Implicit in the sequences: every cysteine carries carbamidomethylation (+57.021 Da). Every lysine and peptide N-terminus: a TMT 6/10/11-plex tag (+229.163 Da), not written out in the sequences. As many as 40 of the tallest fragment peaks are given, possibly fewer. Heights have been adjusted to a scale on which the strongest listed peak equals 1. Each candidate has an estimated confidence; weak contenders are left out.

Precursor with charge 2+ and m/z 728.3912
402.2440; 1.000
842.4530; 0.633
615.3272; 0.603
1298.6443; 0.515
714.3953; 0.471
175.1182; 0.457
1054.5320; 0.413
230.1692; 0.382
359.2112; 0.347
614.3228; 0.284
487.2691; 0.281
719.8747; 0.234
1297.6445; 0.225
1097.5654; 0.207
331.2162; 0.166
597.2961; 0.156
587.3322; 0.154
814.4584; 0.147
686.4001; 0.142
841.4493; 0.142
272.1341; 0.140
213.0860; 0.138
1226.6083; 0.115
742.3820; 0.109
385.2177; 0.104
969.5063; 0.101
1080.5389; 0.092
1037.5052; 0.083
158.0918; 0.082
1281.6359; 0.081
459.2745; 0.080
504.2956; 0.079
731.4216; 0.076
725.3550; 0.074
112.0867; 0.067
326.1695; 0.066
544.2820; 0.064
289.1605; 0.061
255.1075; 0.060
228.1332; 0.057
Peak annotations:
175.1182: y1 +R
289.1605: y2 +N
402.2440: y3 +L
614.3228: y5 +PD
742.3820: y6 +Q
841.4493: y7 +V
969.5063: y8 +Q
1097.5654: y9 +Q
359.2112: b1 +E
487.2691: b2 +Q
615.3272: b3 +Q
714.3953: b4 +V
842.4530: b5 +Q
1054.5320: b7 +PD
158.0918: y1-NH3
272.1341: y2-NH3
385.2177: y3-NH3
597.2961: y5-NH3
725.3550: y6-NH3
1080.5389: y9-NH3
1037.5052: b7-NH3
331.2162: a1
459.2745: a2
587.3322: a3
686.4001: a4
814.4584: a5
719.8747: precursor-NH3²⁺
213.0860: int. PD
228.1332: int. QV
326.1695: int. PDL
112.0867: immonium R-NH3
230.1692: whole tag
Possible identities:
1) EQQVQPDLNR (high)
PTMs: only the fixed ones
Formula: C58[13C]4H103N18[15N]O21
Bonds covered: 8 of 9
Measured neutral mass: 1454.768 Da

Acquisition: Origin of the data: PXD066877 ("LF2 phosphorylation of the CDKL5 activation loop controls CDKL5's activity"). The sample was obtained from Chlamydomonas reinhardtii. The study asks how the kinase CDKL5 (LF5) is activated by LF2 and how its loss changes cilia in Chlamydomonas. Purified flagella from wild type and lf5 mutant cells, along with CDKL5 mutant and rescued strains, were compared by TMT-labelled proteomics and phosphoproteomics. Each run holds a TMT mix of several strains. The sample: method: TMT 6-plex, Q Exactive Plus. Enzyme used for proteolysis: trypsin. These are HCD spectra.